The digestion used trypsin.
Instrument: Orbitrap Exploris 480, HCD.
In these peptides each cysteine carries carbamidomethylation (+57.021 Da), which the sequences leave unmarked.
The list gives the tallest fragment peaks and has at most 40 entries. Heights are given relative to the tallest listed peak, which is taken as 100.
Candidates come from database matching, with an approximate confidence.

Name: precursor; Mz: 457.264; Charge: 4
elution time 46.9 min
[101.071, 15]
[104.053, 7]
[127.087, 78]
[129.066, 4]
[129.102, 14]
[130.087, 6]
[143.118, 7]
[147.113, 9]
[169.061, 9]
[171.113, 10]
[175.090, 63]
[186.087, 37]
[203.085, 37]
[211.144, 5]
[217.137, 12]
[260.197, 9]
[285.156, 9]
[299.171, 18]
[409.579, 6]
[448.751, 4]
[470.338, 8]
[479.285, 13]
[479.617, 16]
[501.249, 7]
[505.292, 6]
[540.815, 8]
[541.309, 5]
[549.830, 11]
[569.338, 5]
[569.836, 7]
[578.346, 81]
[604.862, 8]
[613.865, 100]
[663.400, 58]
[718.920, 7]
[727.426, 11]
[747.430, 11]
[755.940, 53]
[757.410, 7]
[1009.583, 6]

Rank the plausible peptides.
AMIGQVAGGGRTEKPLLK
Match confidence: near certain
Competing matches: none found

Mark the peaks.
- imm. Q, 101.071
- imm. M, 104.053
- int(AG), 129.066
- y1-H2O+, 129.102
- y1-NH3+, 130.087
- int(IG-CO), 143.118
- y1+, 147.113
- int(IG), 171.113
- a2+, 175.090
- int(GQ), 186.087
- b2+, 203.085
- int(PL), 211.144
- y2+, 260.197
- int(GQV), 285.156
- int(IGQ), 299.171
- y12+++, 409.579
- y4+, 470.338
- b5+, 501.249
- y10++, 549.830
- y11-H2O++, 569.338
- y11-NH3++, 569.836
- y11++, 578.346
- y12-H2O++, 604.862
- y12++, 613.865
- y13++, 663.400
- y14-NH3++, 718.920
- y14++, 727.426
- y15-NH3++, 747.430
- y15++, 755.940